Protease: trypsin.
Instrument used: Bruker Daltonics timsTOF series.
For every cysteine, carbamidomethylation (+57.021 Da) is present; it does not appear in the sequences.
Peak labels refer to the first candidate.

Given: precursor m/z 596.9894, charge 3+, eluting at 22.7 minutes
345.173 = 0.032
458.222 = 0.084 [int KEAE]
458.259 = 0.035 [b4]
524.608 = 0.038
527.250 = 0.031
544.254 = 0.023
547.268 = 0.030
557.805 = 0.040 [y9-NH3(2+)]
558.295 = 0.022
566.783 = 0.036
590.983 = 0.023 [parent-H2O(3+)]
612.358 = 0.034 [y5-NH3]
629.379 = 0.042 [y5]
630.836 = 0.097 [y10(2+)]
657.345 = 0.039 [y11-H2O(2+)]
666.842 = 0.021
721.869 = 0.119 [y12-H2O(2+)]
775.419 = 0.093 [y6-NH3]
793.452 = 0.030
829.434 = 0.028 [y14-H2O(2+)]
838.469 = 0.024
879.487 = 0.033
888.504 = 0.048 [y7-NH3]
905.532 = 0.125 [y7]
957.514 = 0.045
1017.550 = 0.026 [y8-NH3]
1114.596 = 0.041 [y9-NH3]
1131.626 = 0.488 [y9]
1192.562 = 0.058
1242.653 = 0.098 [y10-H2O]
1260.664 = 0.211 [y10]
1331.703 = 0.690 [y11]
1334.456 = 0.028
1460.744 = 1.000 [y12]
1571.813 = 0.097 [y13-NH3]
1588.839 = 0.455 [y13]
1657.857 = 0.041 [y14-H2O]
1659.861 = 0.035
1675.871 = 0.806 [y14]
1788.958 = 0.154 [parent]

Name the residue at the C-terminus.
R = arginine.

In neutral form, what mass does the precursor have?
1787.946 Da, the result of (m/z minus 1.00728) times 3.

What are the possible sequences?
LSKEAEPEIYNAIRR
Confidence in the match: firm
Could also be: -

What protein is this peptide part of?
Phosphoenolpyruvate carboxykinase (ATP) (pckA, Q8X733, Escherichia coli), residues 292 to 306.

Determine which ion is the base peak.
m/z 1460.744 is assigned as y12, that is, the last 12 residues (EAEPEIYNAIRR), charge 1+.

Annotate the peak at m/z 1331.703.
mz=1331.703; ion=y11; description=the last 11 residues (AEPEIYNAIRR), charge 1+

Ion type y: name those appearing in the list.
y5, y7, y9, y10, y11, y12, y13 and y14.